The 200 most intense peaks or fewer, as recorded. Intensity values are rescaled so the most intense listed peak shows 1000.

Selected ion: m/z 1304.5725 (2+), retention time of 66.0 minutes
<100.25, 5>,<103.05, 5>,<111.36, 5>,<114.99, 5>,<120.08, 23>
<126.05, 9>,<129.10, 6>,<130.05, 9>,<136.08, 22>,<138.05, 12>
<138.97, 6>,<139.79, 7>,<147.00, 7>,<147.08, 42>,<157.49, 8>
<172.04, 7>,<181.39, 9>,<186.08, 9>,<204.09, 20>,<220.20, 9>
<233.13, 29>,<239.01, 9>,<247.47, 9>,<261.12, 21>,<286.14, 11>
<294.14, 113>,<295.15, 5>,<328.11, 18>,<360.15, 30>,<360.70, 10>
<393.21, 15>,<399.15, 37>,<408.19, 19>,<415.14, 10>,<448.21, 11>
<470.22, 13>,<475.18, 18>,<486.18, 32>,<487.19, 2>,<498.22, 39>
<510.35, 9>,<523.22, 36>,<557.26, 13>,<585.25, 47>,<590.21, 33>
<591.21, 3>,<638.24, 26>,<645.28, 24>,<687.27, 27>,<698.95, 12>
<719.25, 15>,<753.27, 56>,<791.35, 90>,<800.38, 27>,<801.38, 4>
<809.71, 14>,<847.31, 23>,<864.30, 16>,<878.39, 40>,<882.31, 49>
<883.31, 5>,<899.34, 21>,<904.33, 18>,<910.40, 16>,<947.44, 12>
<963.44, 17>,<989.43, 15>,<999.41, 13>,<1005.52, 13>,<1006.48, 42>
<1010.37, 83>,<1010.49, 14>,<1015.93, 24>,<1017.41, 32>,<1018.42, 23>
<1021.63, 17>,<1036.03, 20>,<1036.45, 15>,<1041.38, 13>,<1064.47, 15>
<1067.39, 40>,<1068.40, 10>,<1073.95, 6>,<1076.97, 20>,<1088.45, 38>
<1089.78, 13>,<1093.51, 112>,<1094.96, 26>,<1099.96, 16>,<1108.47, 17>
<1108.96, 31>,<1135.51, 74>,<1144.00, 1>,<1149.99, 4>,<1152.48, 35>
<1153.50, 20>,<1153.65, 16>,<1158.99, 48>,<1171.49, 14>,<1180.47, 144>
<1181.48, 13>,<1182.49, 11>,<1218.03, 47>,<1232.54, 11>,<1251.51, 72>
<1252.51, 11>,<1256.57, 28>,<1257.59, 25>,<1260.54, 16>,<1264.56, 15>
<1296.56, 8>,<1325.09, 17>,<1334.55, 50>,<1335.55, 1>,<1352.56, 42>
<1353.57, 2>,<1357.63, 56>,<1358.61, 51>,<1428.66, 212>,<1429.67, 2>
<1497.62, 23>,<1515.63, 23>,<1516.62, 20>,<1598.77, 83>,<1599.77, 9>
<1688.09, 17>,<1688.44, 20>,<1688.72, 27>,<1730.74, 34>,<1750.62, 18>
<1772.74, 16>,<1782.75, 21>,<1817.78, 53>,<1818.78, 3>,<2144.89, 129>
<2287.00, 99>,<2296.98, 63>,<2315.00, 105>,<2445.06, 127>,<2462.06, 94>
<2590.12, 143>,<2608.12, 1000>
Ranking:
1. YPFDDDEQGIATYSKSPDDAVFQ - confident
Molecular formula: C116H162N26O43; Error: +0.6 ppm; Backbone bonds with an ion: 20 of 22; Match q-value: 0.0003; Protein: Carboxypeptidase D (CPD, E1BLR9); Taxon: Bos taurus; Measured neutral mass: 2607.130 Da; Order not fixed by the main ion series: P17-D19
Peak identities:
120.08 → F immonium
130.05 → y1-NH3
136.08 → Y immonium
147.08 → y1
233.13 → a2
261.12 → b2
286.14 → DAV internal
294.14 → y2
295.15 → y2 M+1
328.11 → PDD internal
360.15 → PFD internal
393.21 → y3
399.15 → PDDA internal
408.19 → b3
415.14 → SPDD internal
475.18 → PFDD internal
498.22 → PDDAV internal
523.22 → b4
590.21 → PFDDD internal
591.21 → PFDDD internal M+1
638.24 → b5
645.28 → PDDAVF internal
719.25 → PFDDDE internal
753.27 → b6
791.35 → y7
864.30 → b7-H2O
878.39 → y8
882.31 → b7
883.31 → b7 M+1
1006.48 → y9
1010.37 → b8
1067.39 → b9
1068.40 → b9 M+1
1093.51 → y10
1099.96 → b20-NH3^2
1108.47 → b20^2
1152.48 → a10
1180.47 → b10
1181.48 → b10 M+1
1182.49 → b10 M+2
1251.51 → b11
1252.51 → b11 M+1
1256.57 → y11
1334.55 → b12-H2O
1335.55 → b12-H2O M+1
1352.56 → b12
1353.57 → b12 M+1
1357.63 → y12
1428.66 → y13
1429.67 → y13 M+1
1497.62 → b13-H2O
1515.63 → b13
1598.77 → y15
1599.77 → y15 M+1
1730.74 → b15
1817.78 → b16
1818.78 → b16 M+1
2144.89 → b19
2287.00 → a21
2296.98 → b21-H2O
2315.00 → b21
2445.06 → y22
2462.06 → b22
2608.12 → precursor

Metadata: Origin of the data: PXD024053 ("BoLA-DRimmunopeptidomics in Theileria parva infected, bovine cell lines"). In terms of species, the sample is from Bos taurus. The analysis was done without digesting the sample with a protease.